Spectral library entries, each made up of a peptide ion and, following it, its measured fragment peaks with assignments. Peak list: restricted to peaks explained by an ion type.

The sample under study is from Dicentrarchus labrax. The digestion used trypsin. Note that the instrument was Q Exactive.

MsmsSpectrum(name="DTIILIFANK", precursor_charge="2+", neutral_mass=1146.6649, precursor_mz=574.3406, peaks=[(84.081,6,"imm(K-NH3)"),(86.097,100,"imm(L/I)"),(88.040,2,"a1"),(120.081,9,"imm(F)"),(129.102,7,"y1-H2O"),(130.086,3,"y1-NH3"),(147.113,7,"y1"),(189.087,11,"a2"),(199.071,7,"b2-H2O"),(199.180,13,"internal II-CO"),(217.082,13,"b2"),(219.113,3,"internal FA"),(227.175,18,"internal II"),(244.129,3,"y2-NH3"),(261.156,13,"y2"),(312.155,23,"b3-H2O"),(330.166,13,"b3"),(332.193,11,"y3"),(340.259,5,"internal IIL"),(374.244,4,"internal LIF"),(443.249,4,"b4"),(445.280,4,"internal LIFA"),(462.233,1,"y4-NH3"),(479.261,16,"y4"),(592.344,11,"y5"),(705.429,18,"y6"),(818.512,12,"y7"),(931.591,2,"y8")])
Conf.: 99%

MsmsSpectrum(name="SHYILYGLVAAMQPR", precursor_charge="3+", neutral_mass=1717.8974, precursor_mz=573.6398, peaks=[(136.076,70,"imm(Y)"),(175.119,28,"y1"),(225.097,19,"b2"),(272.172,27,"y2"),(388.161,13,"b3"),(400.230,13,"y3"),(501.245,18,"b4"),(531.269,38,"y4"),(602.307,76,"y5"),(673.344,100,"y6"),(772.412,36,"y7"),(834.414,41,"b7"),(947.496,39,"b8")])
Conf.: 99%

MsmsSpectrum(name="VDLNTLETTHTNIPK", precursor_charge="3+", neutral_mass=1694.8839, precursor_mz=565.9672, peaks=[(129.102,46,"y1-H2O"),(130.086,23,"y1-NH3"),(147.113,36,"y1"),(187.108,51,"a2"),(215.102,47,"b2"),(226.155,18,"y2-H2O"),(244.165,100,"y2"),(311.171,12,"internal LNT-H2O"),(329.182,15,"internal LNT"),(357.249,11,"y3"),(466.240,7,"internal HTNI"),(572.339,9,"y5"),(676.345,7,"y12-NH3++"),(709.400,12,"y6"),(810.444,7,"y7"),(911.493,30,"y8"),(1022.530,8,"y9-H2O"),(1040.535,30,"y9"),(1153.617,10,"y10")])
Conf.: 99%